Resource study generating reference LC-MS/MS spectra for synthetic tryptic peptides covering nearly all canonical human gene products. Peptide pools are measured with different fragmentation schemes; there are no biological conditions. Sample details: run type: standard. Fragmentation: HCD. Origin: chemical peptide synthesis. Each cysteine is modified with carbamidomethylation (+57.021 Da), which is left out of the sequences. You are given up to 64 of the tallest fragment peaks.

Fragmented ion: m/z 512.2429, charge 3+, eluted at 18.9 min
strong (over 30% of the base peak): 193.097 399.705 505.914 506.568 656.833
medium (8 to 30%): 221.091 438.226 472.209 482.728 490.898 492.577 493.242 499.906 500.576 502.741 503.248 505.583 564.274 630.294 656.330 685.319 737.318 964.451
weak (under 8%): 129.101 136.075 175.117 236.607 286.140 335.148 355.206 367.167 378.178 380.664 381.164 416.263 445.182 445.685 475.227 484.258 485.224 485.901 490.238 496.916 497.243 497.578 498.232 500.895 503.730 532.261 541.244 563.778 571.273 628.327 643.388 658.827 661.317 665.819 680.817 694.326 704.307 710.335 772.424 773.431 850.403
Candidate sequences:
- GFSRSSDLNVHCR | 99%
Modified residues: only the fixed ones; Formula: C62H99N23O21S; Calculated monoisotopic mass: 1533.7107 Da; Precursor error: -2.5 ppm; Explained intensity: 33%; Bond coverage: 7 of 12; Measured neutral mass: 1533.707 Da
Labelled peaks:
* 175.12 = y1
* 236.61 = y3 2+
* 286.14 = y4 2+
* 335.15 = y2
* 399.71 = y6 2+
* 472.21 = y3
* 482.73 = b9 2+
* 506.57 = precursor-NH3 3+
* 532.26 = b10 2+
* 571.27 = y4
* 665.82 = y11 2+
* 680.82 = b12 2+
* 685.32 = y5
* 737.32 = b7
* 850.40 = b8
* 964.45 = b9